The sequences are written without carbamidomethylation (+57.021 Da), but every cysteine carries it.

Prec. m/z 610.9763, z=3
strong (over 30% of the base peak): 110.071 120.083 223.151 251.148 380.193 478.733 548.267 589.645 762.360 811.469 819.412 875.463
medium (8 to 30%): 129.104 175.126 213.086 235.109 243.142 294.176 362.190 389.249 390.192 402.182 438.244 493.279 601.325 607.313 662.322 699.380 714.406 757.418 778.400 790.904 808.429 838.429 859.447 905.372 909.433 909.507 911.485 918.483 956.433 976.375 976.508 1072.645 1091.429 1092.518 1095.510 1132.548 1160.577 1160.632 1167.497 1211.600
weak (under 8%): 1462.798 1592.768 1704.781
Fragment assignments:
mz,ion
110.071,imm(H)
251.148,b2
362.190,b3-H2O
380.193,b3
389.249,y3
438.244,y7^2
478.733,b8^2
493.279,b4
589.645,prec-CH4SO^3
607.313,b5
778.400,y6
790.904,y13^2
811.469,y7-CH4SO
819.412,b7
838.429,y14-H2O^2
875.463,y7
Proposed sequence: HLEINPDHPIM[Oxidation]ETLR
Conf.: 50%
Could also be: HLELNPDHPIM[Oxidation]ETLR (50%)
Observed mass: 1829.907 Da

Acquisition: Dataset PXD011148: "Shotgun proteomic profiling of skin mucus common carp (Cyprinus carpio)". The material is from Cyprinus carpio. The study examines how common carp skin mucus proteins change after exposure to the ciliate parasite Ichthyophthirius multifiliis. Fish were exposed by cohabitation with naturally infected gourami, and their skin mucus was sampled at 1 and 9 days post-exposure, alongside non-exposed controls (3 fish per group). Conditions of this sample: material: skin mucus; treatment: Ichthyophthirius multifiliis exposure by cohabitation; time: 9 days post-exposure; group: exposed 9 days. Protease used: trypsin. The peptides were measured on TripleTOF 5600.